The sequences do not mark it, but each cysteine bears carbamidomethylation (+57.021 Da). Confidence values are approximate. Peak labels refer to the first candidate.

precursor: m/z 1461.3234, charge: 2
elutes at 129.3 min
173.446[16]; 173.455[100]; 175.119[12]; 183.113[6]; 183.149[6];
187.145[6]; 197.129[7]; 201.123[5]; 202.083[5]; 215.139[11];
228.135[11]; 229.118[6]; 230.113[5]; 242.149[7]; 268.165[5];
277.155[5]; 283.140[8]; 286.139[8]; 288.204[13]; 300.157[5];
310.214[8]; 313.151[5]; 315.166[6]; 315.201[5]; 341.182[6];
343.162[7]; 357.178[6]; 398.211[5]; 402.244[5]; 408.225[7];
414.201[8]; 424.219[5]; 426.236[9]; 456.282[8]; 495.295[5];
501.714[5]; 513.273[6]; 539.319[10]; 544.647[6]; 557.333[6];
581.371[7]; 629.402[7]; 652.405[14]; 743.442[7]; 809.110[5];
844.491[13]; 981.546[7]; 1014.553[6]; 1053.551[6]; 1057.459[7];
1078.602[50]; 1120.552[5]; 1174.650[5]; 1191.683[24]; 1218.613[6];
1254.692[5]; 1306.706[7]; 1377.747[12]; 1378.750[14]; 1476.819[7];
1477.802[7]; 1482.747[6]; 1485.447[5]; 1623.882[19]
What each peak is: y1 +R (175.119) | y2 +I (288.204) | y5 +VLE (629.402) | y6 +N (743.442) | y7 +T (844.491) | y8 +H (981.546) | y9 +P (1078.602) | y10 +L (1191.683) | y11 +D (1306.706) | y12 +A (1377.747) | y13 +V (1476.819) | y14 +F (1623.882) | b2 +LT (215.139) | b6 (557.333) | y10-17 (1174.650) | b2-18 (197.129) | b3-18 (310.214) | b6-18 (539.319) | b7-18 (652.405) | a2 (187.145) | int(ATG) (230.113) | int(VAD) (286.139) | int(ADL) (300.157) | int(LSN) (315.166) | y12 isotope (1378.750)
Assignment: LTIATGILSNSNIFVADLPHTNVLEIR (fairly confident, 90%)
Elemental formula: C131H217N35O40
Explained intensity: 45%
Taxon: Fusobacterium nucleatum

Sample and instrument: The sample is from Fusobacterium nucleatum subsp. nucleatum ATCC 23726. Experimental condition: strain: ATCC 23726; material: cells; genome: NZ_CP028109.1. The digestion used trypsin. How were the spectra acquired? On Orbitrap Fusion, using HCD.